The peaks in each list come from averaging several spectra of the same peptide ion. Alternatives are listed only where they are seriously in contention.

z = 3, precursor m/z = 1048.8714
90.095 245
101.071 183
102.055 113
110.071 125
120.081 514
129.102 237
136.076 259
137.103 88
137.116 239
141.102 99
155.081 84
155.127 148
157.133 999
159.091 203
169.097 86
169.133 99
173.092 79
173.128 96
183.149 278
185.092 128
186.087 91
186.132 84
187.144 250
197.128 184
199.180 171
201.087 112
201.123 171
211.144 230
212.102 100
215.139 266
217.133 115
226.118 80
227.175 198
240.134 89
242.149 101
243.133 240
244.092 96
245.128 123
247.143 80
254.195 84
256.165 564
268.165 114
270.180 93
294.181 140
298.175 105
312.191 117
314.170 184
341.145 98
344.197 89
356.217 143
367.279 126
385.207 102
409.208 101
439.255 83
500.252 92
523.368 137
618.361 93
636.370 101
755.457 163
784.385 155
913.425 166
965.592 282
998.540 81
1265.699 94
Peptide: AIALEPDLIM(carb)FDEPFVGQDPITMGVLVK(carb)
Match confidence: 0.60
Fragment assignments: 101.07 imm. Q; 102.06 imm. E; 120.08 imm. F; 157.13 a2; 173.09 y1-NH3; 256.17 b3; 270.18 GVL internal; 294.18 PIT-H2O internal; 312.19 PIT internal; 314.17 ALE internal; 341.15 QDP internal; 344.20 PFV internal; 439.26 PDLI internal; 500.25 PITMG internal

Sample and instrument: Taxon: Escherichia coli. The fragmentation method was HCD.